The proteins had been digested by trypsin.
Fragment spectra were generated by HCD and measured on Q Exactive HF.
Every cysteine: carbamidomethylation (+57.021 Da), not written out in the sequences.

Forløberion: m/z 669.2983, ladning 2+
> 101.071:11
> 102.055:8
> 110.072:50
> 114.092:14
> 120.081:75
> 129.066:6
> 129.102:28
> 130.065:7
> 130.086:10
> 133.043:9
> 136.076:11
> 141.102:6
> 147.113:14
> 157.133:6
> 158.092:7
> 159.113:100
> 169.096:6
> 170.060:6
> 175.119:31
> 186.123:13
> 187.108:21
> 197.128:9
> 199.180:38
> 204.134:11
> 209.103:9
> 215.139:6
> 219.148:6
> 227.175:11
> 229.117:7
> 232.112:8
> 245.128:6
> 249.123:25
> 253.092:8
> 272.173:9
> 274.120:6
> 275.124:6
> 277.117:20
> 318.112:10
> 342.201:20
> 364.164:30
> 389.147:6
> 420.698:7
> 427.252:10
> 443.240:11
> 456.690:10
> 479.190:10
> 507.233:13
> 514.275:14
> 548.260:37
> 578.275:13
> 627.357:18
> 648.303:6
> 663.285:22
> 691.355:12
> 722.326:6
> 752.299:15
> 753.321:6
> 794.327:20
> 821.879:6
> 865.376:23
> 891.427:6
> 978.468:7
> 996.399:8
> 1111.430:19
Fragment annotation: 175.119 is y1 | 548.260 is y5 | 663.285 is y6 | 794.327 is y7 | 996.399 is y9 | 1111.430 is y10 | 227.175 is b2 | 342.201 is b3 | 158.092 is y1-NH3 | 199.180 is a2 | 318.112 is internal-DMA | 133.043 is immonium C(cam)
Sequence: IIDMAMN(deam)GVGCR
P(correct): 90%
Runners-up: none found
Modified residues: deamidation on N7
Explained intensity: 24%
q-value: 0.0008
Measured neutral mass: 1336.582 Da
Order not fixed by the main ion series: M4-A5, G8-C11